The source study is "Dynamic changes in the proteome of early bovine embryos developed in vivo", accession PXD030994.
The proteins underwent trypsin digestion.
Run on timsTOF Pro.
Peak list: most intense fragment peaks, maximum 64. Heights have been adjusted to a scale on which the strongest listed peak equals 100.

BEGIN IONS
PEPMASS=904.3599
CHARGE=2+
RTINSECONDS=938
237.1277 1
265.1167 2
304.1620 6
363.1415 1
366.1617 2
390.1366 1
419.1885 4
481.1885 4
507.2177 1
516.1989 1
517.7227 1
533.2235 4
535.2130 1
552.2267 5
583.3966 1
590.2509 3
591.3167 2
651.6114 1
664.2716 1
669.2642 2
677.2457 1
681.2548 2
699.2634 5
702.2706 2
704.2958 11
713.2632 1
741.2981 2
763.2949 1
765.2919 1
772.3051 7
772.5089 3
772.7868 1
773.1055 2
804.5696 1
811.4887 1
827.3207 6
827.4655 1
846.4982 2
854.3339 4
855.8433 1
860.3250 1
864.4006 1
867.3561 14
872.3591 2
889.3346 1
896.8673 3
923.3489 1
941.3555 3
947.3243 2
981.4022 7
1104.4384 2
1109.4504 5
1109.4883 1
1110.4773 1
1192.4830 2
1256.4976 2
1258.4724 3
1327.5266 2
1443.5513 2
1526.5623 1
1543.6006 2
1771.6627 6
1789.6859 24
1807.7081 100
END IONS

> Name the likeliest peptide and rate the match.
TYTDAM(+15.99)QNYNGNDER (secure, 99%)

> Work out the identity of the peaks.
ion	m/z
y2 +ER	304.1620
y3 +D	419.1885
y4 +N	533.2235
y5 +G	590.2509
y6 +N	704.2958
y7 +Y	867.3561
y8 +N	981.4022
y9 +Q	1109.4504
y10 +M(+15.99)	1256.4976
y11 +A	1327.5266
y11^2+	664.2716
y13 +TD	1543.6006
y13^2+	772.3051
b2 +TY	265.1167
b3 +T	366.1617
b4 +D	481.1885
b5 +A	552.2267
b6 +M(+15.99)	699.2634
b7 +Q	827.3207
b8 +N	941.3555
b9 +Y	1104.4384
y4-NH3	516.1989
y12-NH3^2+	713.2632
y13-NH3	1526.5623
y13-H2O^2+	763.2949
b6-H2O	681.2548
b8-H2O	923.3489
b11-NH3	1258.4724
a2	237.1277
precursor-CH4SO^2+	872.3591
precursor	1807.7081

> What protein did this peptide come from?
Tetraspanin (TSPAN7, Q148J1), residues 123 to 137.

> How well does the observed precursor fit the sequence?
Theory gives m/z 904.3630; the error is then -3.5 ppm.